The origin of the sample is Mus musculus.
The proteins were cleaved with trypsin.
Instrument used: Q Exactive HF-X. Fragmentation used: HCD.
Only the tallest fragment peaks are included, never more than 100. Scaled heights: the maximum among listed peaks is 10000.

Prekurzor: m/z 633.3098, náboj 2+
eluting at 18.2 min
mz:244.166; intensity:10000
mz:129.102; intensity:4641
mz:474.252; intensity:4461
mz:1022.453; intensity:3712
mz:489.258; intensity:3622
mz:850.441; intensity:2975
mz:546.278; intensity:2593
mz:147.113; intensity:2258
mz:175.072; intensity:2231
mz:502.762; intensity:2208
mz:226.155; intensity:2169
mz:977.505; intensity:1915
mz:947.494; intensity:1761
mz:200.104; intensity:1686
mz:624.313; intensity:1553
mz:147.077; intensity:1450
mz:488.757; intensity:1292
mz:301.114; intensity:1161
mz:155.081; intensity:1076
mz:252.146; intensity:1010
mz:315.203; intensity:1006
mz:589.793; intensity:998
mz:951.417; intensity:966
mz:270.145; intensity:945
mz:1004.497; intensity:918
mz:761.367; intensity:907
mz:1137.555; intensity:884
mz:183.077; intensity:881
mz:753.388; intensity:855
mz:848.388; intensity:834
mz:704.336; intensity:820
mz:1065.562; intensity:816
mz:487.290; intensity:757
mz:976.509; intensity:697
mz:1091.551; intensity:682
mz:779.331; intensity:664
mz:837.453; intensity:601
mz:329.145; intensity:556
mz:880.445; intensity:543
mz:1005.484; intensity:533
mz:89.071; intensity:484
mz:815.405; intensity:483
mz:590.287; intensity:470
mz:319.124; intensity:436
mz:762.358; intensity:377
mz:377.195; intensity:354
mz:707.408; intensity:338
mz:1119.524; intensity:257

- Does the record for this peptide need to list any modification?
  No, none.

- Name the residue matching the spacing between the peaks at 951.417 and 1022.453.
  Gap of 71.036 observed, consistent with residue mass 71.037 for alanine (A).

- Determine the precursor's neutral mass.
  (m/z − 1.00728) × 2 = 1264.605 Da.

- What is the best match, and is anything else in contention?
  1) SSSGPPHETAAPK, 99%

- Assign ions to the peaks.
  147.113 is y1+; 244.166 is y2+; 315.203 is y3+; 487.290 is y5+; 753.388 is y7+; 377.195 is y7++; 850.441 is y8+; 947.494 is y9+; 474.252 is y9++; 502.762 is y10++; 1091.551 is y11+; 546.278 is y11++; 589.793 is y12++; 175.072 is b2+; 319.124 is b4+; 779.331 is b8+; 951.417 is b10+; 1022.453 is b11+; 129.102 is y1-H2O+; 226.155 is y2-H2O+; 301.114 is b4-H2O+; 147.077 is a2+; 155.081 is internal GP; 329.145 is internal SSGP

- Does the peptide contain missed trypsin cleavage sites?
  The peptide contains none.

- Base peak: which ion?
  The peak at m/z 244.166 comes from y2+, that is, the last 2 residues (PK), charge 1+.

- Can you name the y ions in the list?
  y1, y2, y3, y5, y7, y8, y9, y10, y11 and y12.

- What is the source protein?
  Nuclear receptor corepressor 2 (Ncor2, Q9WU42), residues 1265 to 1277.